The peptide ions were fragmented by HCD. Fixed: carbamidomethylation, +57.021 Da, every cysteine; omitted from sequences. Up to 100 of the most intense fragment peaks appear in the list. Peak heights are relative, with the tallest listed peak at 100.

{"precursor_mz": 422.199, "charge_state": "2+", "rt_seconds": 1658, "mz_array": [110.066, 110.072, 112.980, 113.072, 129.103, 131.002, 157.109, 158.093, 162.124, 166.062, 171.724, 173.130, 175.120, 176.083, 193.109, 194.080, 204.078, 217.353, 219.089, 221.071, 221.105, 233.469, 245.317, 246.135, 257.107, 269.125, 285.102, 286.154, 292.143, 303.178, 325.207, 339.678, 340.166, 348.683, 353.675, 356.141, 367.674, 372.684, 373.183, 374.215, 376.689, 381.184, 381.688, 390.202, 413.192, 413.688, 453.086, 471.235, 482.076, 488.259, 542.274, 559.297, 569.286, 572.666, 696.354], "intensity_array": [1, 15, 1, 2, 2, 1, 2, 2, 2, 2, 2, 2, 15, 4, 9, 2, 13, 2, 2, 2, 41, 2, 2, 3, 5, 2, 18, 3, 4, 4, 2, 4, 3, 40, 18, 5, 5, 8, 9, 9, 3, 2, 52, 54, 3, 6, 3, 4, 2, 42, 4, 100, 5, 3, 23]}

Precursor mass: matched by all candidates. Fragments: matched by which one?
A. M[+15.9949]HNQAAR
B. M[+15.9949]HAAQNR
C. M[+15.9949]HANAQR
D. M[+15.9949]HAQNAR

Which one? C, M[+15.9949]HANAQR.

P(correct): 99%
Marked peaks:
- imm H, 110.072
- y1-H2O, 157.109
- y1-NH3, 158.093
- y1, 175.120
- b2-CH4SO, 221.105
- a2, 257.107
- b2, 285.102
- y2-NH3, 286.154
- b3-CH4SO, 292.143
- y2, 303.178
- y6-NH3 2+, 340.166
- y6 2+, 348.683
- b3, 356.141
- y3, 374.215
- precursor-CH4SO 2+, 390.202
- precursor-H2O 2+, 413.192
- precursor-NH3 2+, 413.688
- y4-NH3, 471.235
- y4, 488.259
- y5-NH3, 542.274
- y5, 559.297
- y6, 696.354